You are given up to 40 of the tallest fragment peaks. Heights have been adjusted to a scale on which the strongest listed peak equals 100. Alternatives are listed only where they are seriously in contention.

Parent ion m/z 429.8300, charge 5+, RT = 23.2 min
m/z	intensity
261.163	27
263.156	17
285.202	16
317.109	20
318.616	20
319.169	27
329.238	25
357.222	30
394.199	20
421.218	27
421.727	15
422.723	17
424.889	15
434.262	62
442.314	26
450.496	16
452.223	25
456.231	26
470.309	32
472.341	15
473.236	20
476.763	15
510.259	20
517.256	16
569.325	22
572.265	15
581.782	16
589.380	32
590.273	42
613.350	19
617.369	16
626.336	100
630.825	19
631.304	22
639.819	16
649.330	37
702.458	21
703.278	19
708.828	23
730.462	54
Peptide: RSILFLHVTGEEHGLHGSR
Estimated confidence: 0.99
Lower-ranked matches: nothing close
Modifications: none
Chemical formula: C94H149N31O27
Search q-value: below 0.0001
Observed mass: 2144.114 Da
Order not shown by the fragments: R1-I3, T9-H13, G17-R19
What each peak is:
y3: 319.169
b3: 357.222
b7²⁺: 434.262
a4: 442.314
y4: 456.231
b4: 470.309
y14³⁺: 510.259
y5: 569.325
a5: 589.380
y11²⁺: 590.273
b5: 617.369
y6: 626.336
y12-NH3²⁺: 631.304
y12²⁺: 639.819
b6: 730.462

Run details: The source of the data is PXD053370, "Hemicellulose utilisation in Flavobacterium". The sample analysed here came from Flavobacterium sp. F52. Sample conditions: strain: DSM2064 (UW101); material: whole cells; medium: minimal A medium with xyloglucan. Proteolytic enzyme: trypsin. Acquisition instrument: Orbitrap Fusion.